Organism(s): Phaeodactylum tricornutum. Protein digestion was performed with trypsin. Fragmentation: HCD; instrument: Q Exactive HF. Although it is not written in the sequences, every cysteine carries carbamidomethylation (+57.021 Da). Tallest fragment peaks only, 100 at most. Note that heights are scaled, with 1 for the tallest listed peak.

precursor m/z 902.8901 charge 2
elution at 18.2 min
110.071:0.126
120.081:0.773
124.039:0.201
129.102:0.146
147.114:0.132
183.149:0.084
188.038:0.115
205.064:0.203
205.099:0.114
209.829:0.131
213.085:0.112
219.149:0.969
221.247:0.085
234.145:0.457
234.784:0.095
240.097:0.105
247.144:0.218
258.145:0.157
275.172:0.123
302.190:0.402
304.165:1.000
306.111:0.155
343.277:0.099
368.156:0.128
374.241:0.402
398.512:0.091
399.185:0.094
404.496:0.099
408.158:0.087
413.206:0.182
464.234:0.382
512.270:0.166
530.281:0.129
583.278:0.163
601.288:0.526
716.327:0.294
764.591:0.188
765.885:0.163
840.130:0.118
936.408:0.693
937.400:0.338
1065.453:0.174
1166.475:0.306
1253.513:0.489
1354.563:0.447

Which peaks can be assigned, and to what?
[(147.11, "y1+ +K"), (234.15, "y2+ +S"), (464.23, "y4+ +TE"), (601.29, "y5+ +H"), (716.33, "y6+ +D"), (936.41, "y8+ +GY"), (1065.45, "y9+ +E"), (1166.48, "y10+ +T"), (1253.51, "y11+ +S"), (1354.56, "y12+ +T"), (247.14, "b2+ +VF"), (304.17, "b3+ +G"), (129.10, "y1-H2O+"), (583.28, "y5-H2O+"), (219.15, "a2+"), (205.06, "int(GM[Oxidation])"), (205.10, "int(FG)"), (306.11, "int(GM[Oxidation]T)"), (368.16, "int(HTE)"), (110.07, "imm H"), (120.08, "imm F")]

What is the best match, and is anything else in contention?
VFGM[Oxidation]TSTEGYDHTESK (confident)

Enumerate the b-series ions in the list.
b2 and b3.

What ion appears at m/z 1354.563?
What appears at m/z 1354.563 is y12+, namely the last 12 residues (TSTEGYDHTESK), charge 1+.